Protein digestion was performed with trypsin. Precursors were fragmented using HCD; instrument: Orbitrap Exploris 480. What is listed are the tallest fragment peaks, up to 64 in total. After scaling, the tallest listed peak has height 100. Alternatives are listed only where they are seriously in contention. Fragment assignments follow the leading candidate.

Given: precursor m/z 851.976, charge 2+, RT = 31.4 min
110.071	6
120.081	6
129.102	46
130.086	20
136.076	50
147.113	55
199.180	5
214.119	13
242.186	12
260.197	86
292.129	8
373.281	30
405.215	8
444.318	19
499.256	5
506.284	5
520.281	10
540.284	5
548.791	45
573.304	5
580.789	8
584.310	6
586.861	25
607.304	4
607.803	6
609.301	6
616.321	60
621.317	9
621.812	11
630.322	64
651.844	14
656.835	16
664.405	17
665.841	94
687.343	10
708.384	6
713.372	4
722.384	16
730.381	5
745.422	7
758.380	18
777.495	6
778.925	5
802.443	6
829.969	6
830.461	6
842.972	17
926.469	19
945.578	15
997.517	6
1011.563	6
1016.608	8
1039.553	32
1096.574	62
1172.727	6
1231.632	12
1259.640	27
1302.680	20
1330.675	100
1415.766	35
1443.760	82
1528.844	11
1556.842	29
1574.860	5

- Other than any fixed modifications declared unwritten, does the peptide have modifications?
  No, there is none to report.

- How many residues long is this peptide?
  16 residues long.

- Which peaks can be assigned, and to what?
  129.102  y1-18
130.086  y1-17
136.076  imm. Y
147.113  y1
214.119  b2
242.186  y2-18
260.197  y2
292.129  GYA internal
373.281  y3
405.215  ALGY internal
444.318  y4
520.281  b10^2
548.791  b11^2
573.304  PALGYA internal
586.861  y11^2
621.317  b12-18^2
621.812  b12-17^2
630.322  b12^2
656.835  b13-18^2
664.405  y6
665.841  b13^2
687.343  b6
713.372  b14-18^2
722.384  b14^2
730.381  a7
745.422  y14^2
758.380  b7
778.925  b15^2
802.443  y15^2
842.972  precursor-18^2
926.469  b9
945.578  y9
1011.563  a10
1016.608  y10
1039.553  b10
1096.574  b11
1259.640  b12
1302.680  a13
1330.675  b13
1415.766  a14
1443.760  b14
1528.844  a15
1556.842  b15

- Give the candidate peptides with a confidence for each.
  * VNTTDRAPALGYAILK, probability 0.99

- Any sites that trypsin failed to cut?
  1 found, after R6.

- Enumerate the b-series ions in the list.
  b2, b6, b7, b9, b10, b11, b12, b13, b14 and b15.